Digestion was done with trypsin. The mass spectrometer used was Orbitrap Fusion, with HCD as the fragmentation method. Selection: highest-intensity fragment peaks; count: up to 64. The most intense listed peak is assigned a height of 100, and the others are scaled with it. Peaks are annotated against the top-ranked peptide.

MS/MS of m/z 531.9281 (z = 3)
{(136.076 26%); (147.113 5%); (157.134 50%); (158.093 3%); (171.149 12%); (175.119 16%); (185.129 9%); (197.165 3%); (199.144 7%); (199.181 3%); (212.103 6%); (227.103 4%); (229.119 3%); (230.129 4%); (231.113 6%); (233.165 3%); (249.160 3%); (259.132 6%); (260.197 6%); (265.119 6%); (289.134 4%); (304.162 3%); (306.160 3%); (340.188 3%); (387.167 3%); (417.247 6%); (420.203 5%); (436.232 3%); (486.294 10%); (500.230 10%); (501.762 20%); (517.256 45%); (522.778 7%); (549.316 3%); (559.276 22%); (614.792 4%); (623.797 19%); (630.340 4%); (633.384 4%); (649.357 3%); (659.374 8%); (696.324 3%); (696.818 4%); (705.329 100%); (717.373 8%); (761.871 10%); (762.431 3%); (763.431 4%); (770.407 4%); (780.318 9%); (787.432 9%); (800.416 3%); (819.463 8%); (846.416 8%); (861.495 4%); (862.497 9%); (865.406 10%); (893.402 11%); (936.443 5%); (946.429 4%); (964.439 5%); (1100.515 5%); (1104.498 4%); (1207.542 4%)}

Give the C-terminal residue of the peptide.
R, that is, arginine.

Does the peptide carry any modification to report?
The answer is no.

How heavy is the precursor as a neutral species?
1592.762 Da, found by subtracting 1.00728 from the m/z and multiplying the difference by 3.

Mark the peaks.
* 175.119 = y1 +R
* 306.160 = y2 +M
* 420.203 = y3 +N
* 517.256 = y4 +P
* 259.132 = y4^2
* 630.340 = y5 +I
* 717.373 = y6 +S
* 846.416 = y7 +E
* 501.762 = y8^2 +R
* 559.276 = y9^2 +D
* 623.797 = y10^2 +E
* 705.329 = y11^2 +Y
* 761.871 = y12^2 +L
* 185.129 = b2 +AL
* 964.439 = b8
* 158.093 = y1-NH3
* 289.134 = y2-NH3
* 500.230 = y4-NH3
* 1100.515 = y9-NH3
* 614.792 = y10-H2O^2
* 696.324 = y11-H2O^2
* 696.818 = y11-NH3^2
* 946.429 = b8-H2O
* 157.134 = a2
* 936.443 = a8
* 212.103 = int(PN)
* 136.076 = immonium Y

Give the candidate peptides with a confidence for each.
ALYEDRESIPNMR
ID confidence: near certain, 99%
Not ruled out: -

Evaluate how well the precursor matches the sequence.
The calculated value is m/z 531.9278, and the resulting error is +0.5 ppm.

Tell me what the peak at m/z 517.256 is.
Ion: y4. m/z: 517.256. Corresponds to the last 4 residues (PNMR), charge 1+.